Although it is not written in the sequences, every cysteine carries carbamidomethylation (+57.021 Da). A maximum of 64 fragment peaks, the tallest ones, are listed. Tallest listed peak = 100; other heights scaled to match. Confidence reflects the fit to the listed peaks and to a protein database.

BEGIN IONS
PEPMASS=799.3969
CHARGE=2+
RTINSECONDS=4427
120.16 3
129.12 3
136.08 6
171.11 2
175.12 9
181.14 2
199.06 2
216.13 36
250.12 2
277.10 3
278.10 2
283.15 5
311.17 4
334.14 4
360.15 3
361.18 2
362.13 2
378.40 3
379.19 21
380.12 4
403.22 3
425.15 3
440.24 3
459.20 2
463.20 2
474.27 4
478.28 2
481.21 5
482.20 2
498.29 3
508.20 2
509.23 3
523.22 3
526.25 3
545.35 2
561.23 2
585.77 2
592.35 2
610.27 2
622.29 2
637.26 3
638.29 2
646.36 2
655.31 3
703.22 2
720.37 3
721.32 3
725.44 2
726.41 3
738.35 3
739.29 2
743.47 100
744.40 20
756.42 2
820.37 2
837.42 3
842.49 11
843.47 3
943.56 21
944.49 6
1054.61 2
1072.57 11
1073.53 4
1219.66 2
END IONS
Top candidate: TNYFETVPTAALDR
Confidence: 99%
Modifications: none
Theoretical neutral mass: 1596.7784 Da
Precursor error: +0.5 ppm
Share of listed intensity explained: 78%
Backbone bonds with an ion: 11 of 13
Residues the ladder does not order: T1-N2, L12-D13
Matched peaks:
120.16: immonium F
136.08: immonium Y
175.12: y1
199.06: b2-NH3
216.13: b2
379.19: b3
380.12: b3 13C
403.22: y3
474.27: y4
498.29: a4
508.20: b4-H2O
509.23: b4-NH3
526.25: b4
545.35: y5
637.26: b5-H2O
646.36: y6
655.31: b5
725.44: y7-H2O
726.41: y7-NH3
738.35: b6-H2O
743.47: y7
744.40: y7 13C
756.42: b6
837.42: b7-H2O
842.49: y8
843.47: y8 13C
943.56: y9
944.49: y9 13C
1054.61: y10-H2O
1072.57: y10
1073.53: y10 13C

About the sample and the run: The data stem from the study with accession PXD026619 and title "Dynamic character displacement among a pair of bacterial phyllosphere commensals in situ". Species in the dataset: Rhizobium sp. Leaf68 and Sphingomonas sp. Leaf257. The digesting enzyme was trypsin. Instrument: Orbitrap Fusion, HCD. Low-resolution MS/MS; allow 0.5 m/z on fragment masses.